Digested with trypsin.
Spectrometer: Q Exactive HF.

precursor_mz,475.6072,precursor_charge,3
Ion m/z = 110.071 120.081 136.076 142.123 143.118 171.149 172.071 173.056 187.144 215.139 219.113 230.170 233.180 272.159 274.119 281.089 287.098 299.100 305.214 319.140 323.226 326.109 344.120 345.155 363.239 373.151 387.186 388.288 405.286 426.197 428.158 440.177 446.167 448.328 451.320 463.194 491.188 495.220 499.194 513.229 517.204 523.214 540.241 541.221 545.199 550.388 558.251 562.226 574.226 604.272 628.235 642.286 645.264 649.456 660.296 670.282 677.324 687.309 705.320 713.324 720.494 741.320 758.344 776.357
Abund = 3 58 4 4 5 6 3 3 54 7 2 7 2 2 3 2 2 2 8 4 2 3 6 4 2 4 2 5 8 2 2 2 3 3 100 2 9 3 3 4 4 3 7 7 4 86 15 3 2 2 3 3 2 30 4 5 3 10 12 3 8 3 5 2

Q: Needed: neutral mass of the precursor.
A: Take the m/z, subtract 1.00728, multiply what remains by 3, and you get 1423.800 Da.

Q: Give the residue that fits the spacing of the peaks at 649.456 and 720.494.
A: Subtraction gives 71.038, which matches the residue mass of alanine (A) (71.037).

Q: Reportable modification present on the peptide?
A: Yep: a TMTpro tag on K11.

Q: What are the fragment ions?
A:
y1 +K[+304.2071]: 451.320
y2 +V: 550.388
y3 +V: 649.456
y4 +A: 720.494
b2 +TI: 215.139
b3 +G: 272.159
b4 +D: 387.186
b6 +GN: 558.251
b7 +F: 705.320
b8 +A: 776.357
b5-H2O: 426.197
b6-H2O: 540.241
b6-NH3: 541.221
b7-H2O: 687.309
b8-H2O: 758.344
a2: 187.144
a7: 677.324
internal-GN: 172.071
internal-GD: 173.056
internal-FA: 219.113
internal-DGN: 287.098
internal-GNF: 319.140
internal-GDGN: 344.120
imm(F): 120.081
cleaved tag: 305.214

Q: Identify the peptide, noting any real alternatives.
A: TIGDGNFAVVK[+304.2071]
Certainty: confident, 99%

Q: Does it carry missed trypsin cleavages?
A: Zero missed sites.

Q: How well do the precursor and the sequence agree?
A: The error is +0.1 ppm relative to the theoretical m/z of 475.6071.

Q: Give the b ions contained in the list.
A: b2, b3, b4, b6, b7 and b8.

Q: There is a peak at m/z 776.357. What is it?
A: That peak, m/z 776.357, is b8: the first 8 residues (TIGDGNFA), charge 1+.